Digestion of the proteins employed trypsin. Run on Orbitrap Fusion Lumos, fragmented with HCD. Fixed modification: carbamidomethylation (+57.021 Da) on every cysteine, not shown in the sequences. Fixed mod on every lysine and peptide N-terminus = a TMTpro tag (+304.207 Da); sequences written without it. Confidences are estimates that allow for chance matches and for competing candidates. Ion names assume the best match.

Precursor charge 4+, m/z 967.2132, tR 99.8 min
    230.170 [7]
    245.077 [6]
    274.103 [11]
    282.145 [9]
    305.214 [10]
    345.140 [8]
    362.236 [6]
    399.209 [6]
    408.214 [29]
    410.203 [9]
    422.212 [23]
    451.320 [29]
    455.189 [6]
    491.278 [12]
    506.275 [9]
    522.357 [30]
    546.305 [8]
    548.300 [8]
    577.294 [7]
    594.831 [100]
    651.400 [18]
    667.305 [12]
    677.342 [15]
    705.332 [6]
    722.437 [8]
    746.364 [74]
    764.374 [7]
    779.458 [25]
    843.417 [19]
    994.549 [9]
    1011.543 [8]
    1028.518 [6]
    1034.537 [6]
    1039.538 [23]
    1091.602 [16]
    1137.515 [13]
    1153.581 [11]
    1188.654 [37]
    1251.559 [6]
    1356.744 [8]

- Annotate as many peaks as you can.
  451.320 = y(1) +K, 522.357 = y(2) +A, 651.400 = y(3) +E, 722.437 = y(4) +A, 779.458 = y(5) +G, 994.549 = y(7) +SQ, 1091.602 = y(8) +P, 546.305 = y(8)++, 1188.654 = y(9) +P, 594.831 = y(9)++, 1356.744 = y(11) +PA, 362.236 = b(1) +G, 491.278 = b(2) +E, 548.300 = b(3) +G, 677.342 = b(4) +E, 1137.515 = b(8), 1251.559 = b(9) +N, 746.364 = b(5)-H3PO4, 843.417 = b(6)-H3PO4, 1039.538 = b(8)-H3PO4, 1153.581 = b(9)-H3PO4, 245.077 = int DE, 274.103 = int GTD, 282.145 = int PPS, 345.140 = int ATGD, 410.203 = int PPSQ, 305.214 = tag ion

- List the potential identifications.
  GEGES(ph)PPVNGTDEAAGATGDAIEPAPPSQGAEAK (confidence 0.99)

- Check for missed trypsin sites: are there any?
  Zero.

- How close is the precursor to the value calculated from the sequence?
  The computed m/z is 967.2120; the error is therefore +1.3 ppm.

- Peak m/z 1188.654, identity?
  The peak at m/z 1188.654 is the ion y(9), which here means the last 9 residues (PPSQGAEAK), charge 1+.

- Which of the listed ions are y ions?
  y1, y2, y3, y4, y5, y7, y8, y9 and y11.